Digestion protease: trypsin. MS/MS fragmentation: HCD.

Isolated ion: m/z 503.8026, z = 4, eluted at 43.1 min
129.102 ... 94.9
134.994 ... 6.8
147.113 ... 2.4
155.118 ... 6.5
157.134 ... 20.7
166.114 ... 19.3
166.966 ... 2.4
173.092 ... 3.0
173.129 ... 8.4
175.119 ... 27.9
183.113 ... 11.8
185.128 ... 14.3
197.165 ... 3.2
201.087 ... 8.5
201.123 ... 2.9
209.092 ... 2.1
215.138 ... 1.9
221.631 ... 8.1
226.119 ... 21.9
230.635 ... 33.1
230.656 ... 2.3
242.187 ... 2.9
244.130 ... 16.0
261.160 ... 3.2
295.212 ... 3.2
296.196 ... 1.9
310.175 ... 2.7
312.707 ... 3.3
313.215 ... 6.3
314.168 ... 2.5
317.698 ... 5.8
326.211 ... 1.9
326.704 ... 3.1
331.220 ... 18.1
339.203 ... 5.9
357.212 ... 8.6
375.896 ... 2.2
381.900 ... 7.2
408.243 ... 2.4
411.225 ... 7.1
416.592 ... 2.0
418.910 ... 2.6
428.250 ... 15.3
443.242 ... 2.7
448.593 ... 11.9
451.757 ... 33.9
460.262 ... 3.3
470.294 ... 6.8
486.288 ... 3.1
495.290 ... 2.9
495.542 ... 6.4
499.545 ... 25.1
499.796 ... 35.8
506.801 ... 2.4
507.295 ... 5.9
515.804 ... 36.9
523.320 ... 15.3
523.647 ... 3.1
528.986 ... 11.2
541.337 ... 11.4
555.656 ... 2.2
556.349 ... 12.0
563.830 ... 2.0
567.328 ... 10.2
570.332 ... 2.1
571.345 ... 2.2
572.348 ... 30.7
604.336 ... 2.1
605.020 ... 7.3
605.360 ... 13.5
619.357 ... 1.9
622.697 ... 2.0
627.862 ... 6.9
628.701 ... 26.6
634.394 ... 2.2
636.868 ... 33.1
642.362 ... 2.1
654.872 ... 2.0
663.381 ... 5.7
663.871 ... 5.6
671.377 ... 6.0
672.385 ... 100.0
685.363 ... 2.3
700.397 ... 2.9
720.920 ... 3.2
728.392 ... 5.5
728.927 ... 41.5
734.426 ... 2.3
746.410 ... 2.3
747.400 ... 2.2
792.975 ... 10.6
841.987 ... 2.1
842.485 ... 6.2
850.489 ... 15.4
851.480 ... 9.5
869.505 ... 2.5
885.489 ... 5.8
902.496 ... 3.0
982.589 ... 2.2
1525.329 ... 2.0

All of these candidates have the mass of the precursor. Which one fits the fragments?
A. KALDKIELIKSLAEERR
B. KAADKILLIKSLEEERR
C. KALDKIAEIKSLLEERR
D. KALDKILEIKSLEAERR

Answer: C (KALDKIAEIKSLLEERR). Matched b and y ions per candidate: 17 for A, 8 for B, 25 for C and 17 for D.

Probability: 99%
Peak identities: y11²⁺ (672.39) | y12²⁺ (728.93) | y8²⁺ (515.80) | prec-NH3⁴⁺ 13C (499.80) | y7²⁺ (451.76) | y10²⁺ (636.87) | y3²⁺ (230.64) | y9²⁺ (572.35) | y1 (175.12) | y16³⁺ (628.70) | prec-NH3⁴⁺ (499.55) | int. AL-CO (157.13) | y2²⁺ (166.11) | y2 (331.22) | int. DK (244.13) | y14²⁺ (850.49) | b4 (428.25) | int. AL (185.13) | b5 (556.35) | y11³⁺ (448.59) | b2-NH3 (183.11) | y13³⁺ (528.99) | y13²⁺ (792.98) | y14³⁺ (567.33) | int. LDK (357.21) | int. AE (201.09) | int. SL-CO (173.13) | y3-H2O²⁺ (221.63) | y15³⁺ (605.02) | y9³⁺ (381.90) | b4-NH3 (411.23) | y10-H2O²⁺ (627.86) | int. LDKI (470.29) | y8-NH3²⁺ (507.30) | y11-H2O²⁺ (663.38) | y11-NH3²⁺ (663.87) | y3 (460.26) | b3-H2O (295.21) | y12³⁺ (486.29) | b6-NH3²⁺ (326.70) | int. AE-CO (173.09) | int. SL (201.12) | int. KI (242.19) | b8 (869.51) | y6²⁺ (408.24) | y8-H2O²⁺ (506.80) | y5-NH3 (685.36) | b9 (982.59) | y9-NH3²⁺ (563.83) | b6-H2O²⁺ (326.21) | b3-NH3 (296.20)